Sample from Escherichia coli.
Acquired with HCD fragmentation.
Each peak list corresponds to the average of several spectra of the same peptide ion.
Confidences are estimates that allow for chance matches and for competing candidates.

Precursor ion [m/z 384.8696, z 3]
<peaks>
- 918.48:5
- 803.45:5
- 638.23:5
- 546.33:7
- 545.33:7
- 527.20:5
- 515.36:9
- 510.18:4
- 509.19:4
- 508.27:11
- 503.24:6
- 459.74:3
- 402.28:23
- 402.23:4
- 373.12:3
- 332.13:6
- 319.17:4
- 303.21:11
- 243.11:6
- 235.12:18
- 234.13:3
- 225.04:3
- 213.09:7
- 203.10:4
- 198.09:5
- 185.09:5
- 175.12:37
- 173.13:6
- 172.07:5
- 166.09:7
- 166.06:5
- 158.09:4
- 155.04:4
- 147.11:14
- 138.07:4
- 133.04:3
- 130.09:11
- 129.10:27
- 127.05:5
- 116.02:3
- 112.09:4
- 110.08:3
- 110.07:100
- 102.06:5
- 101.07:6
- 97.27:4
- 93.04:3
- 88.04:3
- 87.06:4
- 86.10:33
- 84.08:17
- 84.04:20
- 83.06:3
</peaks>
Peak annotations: imm. H = 110.07, y1 = 175.12, imm. L/I = 86.10, y3 = 402.28, imm. Q-NH3 = 84.04, b2 = 235.12, imm. K-NH3 = 84.08, y8^2 = 508.27, y2 = 303.21, y4 = 515.36, int(PD) = 213.09, imm. Q = 101.07, b3-H2O = 332.13, int(PD-CO) = 185.09, b5 = 638.23, y7 = 918.48, y6 = 803.45, b4 = 510.18, y6^2 = 402.23, y1-NH3 = 158.09, imm. R-NH3 = 112.09, imm. C(cam) = 133.04, imm. D = 88.04, y7^2 = 459.74, int(PDC[+57.0215]) = 373.12
Proposed sequence: HPDC[+57.0215]QIVKR - 0.99
PTMs: carbamidomethylation on C4; Share of listed intensity explained: 67%; Cleavages seen: 8 of 8; Protein: Large ribosomal subunit protein bL36B (ykgO, Q2EEQ2); Order not fixed by the main ion series: none